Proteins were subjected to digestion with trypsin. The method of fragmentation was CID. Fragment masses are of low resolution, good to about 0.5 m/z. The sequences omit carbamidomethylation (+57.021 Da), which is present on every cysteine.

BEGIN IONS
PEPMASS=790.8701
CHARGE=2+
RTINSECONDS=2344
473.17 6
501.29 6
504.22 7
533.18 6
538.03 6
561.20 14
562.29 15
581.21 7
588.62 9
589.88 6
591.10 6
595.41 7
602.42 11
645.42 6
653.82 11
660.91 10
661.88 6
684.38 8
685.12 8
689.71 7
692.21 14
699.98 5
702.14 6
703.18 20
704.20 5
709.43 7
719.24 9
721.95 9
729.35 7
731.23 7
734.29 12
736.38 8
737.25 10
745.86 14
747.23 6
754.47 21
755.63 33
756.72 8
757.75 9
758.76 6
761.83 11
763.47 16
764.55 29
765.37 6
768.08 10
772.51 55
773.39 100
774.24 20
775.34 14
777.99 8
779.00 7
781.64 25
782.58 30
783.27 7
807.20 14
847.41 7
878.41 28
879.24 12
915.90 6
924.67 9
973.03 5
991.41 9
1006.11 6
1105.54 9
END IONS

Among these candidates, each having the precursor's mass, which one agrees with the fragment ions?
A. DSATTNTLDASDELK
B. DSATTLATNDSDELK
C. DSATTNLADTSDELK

Choose C, DSATTNLADTSDELK. Matched b and y fragment ions: 8 for A, 6 for B and 12 for C.

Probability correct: 0.99
Ions assigned: 782.58 (prec-NH3²⁺); 878.41 (y8); 781.64 (prec-H2O²⁺); 703.18 (b7); 807.20 (y7); 692.21 (y6); 879.24 (y8 isotope); 991.41 (y9); 1105.54 (y10); 685.12 (b7-H2O); 689.71 (y13²⁺); 504.22 (y4); 704.20 (b7 isotope)